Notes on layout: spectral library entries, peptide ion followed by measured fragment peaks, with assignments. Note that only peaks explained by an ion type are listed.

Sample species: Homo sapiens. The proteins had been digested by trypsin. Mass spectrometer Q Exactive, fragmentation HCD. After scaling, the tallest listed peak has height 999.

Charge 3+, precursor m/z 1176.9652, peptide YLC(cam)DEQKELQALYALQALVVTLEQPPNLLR
  m/z=242.149, height=55, assignment=int LQ
  m/z=313.186, height=156, assignment=int LQA
  m/z=348.191, height=44, assignment=int ALY
  m/z=384.221, height=55, assignment=int ALQA
  m/z=413.272, height=32, assignment=int LVVT
  m/z=419.231, height=34, assignment=int ALYA
  m/z=476.252, height=49, assignment=int QALY
  m/z=612.384, height=44, assignment=y5
  m/z=689.820, height=154, assignment=b11++
  m/z=692.401, height=60, assignment=y6-NH3
  m/z=709.434, height=999, assignment=y6
  m/z=746.360, height=46, assignment=b12++
  m/z=827.893, height=42, assignment=b13++
  m/z=828.393, height=58, assignment=b13++ iso1
  m/z=837.494, height=172, assignment=y7
  m/z=863.410, height=106, assignment=b14++
  m/z=966.534, height=323, assignment=y8
  m/z=1019.507, height=100, assignment=b17++
  m/z=1079.628, height=235, assignment=y9
  m/z=1179.534, height=44, assignment=b9
  m/z=1180.679, height=190, assignment=y10
  m/z=1279.741, height=320, assignment=y11
  m/z=1307.586, height=31, assignment=b10
  m/z=1378.790, height=154, assignment=y12
  m/z=1491.706, height=47, assignment=b12
Match probability: 0.99

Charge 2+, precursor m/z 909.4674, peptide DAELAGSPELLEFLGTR
  m/z=143.118, height=58, assignment=int LG-CO
  m/z=159.076, height=275, assignment=a2
  m/z=171.114, height=62, assignment=int LG
  m/z=175.119, height=134, assignment=y1
  m/z=185.128, height=58, assignment=int LA
  m/z=187.071, height=660, assignment=b2
  m/z=201.087, height=117, assignment=int AE
  m/z=215.139, height=88, assignment=int EL-CO
  m/z=227.103, height=115, assignment=int PE
  m/z=243.134, height=121, assignment=int EL
  m/z=314.169, height=64, assignment=int AEL
  m/z=316.114, height=887, assignment=b3
  m/z=333.188, height=110, assignment=y3
  m/z=429.197, height=235, assignment=b4
  m/z=446.271, height=87, assignment=y4
  m/z=500.233, height=75, assignment=b5
  m/z=593.338, height=131, assignment=y5
  m/z=722.386, height=56, assignment=y6
  m/z=835.460, height=70, assignment=y7
  m/z=948.554, height=96, assignment=y8
  m/z=1174.645, height=999, assignment=y10
  m/z=1261.690, height=130, assignment=y11
  m/z=1318.702, height=639, assignment=y12
  m/z=1371.739, height=78, assignment=y13-H2O
  m/z=1389.741, height=341, assignment=y13
Match probability: 0.99